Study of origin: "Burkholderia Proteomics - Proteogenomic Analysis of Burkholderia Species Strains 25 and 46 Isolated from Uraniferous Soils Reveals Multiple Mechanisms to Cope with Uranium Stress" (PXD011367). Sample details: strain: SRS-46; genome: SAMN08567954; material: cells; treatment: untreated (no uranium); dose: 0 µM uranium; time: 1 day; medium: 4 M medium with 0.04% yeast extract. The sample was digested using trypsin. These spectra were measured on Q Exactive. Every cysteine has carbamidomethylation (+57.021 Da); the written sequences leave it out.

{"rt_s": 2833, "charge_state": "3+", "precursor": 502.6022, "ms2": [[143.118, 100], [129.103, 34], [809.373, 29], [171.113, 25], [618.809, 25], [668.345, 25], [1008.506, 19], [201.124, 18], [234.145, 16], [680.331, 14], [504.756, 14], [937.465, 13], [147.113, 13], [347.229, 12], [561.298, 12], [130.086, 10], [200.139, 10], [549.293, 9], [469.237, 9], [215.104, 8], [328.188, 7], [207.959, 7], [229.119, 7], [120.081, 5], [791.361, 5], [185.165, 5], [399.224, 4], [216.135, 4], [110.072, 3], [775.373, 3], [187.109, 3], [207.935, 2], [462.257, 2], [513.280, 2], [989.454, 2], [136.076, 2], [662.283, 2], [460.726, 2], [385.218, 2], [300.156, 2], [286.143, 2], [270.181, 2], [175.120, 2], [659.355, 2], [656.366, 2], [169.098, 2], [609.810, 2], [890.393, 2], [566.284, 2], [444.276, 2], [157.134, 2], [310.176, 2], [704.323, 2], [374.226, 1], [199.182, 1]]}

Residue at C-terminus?
K, lysine.

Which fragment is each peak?
147.11 y1 +K; 234.15 y2 +S; 347.23 y3 +L; 462.26 y4 +D; 549.29 y5 +S; 680.33 y6 +M; 809.37 y7 +E; 937.47 y8 +K; 469.24 y8 2+; 1008.51 y9 +A; 504.76 y9 2+; 561.30 y10 2+ +I; 618.81 y11 2+ +D; 668.35 y12 2+ +V; 171.11 b2 +GL; 270.18 b3 +V; 129.10 y1-H2O; 130.09 y1-NH3; 216.14 y2-H2O; 791.36 y7-H2O; 460.73 y8-NH3 2+; 609.81 y11-H2O 2+; 143.12 a2; 187.11 VD-CO internal; 200.14 AK internal; 201.12 LS internal; 215.10 VD internal; 229.12 DI internal; 300.16 DIA internal; 328.19 LVD internal; 399.22 VDIA internal

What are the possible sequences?
1) GLVDIAKEMSDLSK 99%

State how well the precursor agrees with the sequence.
Compared with the calculated m/z (502.6008), the error amounts to +2.7 ppm.

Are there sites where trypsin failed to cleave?
Yes, 1; the enzyme did not cut after K7.

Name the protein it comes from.
Acetyltransferase component of pyruvate dehydrogenase complex (aceF, A0AA89CG53, Burkholderia cepacia), residues 441 to 454; number of other genes with the same peptide: 1.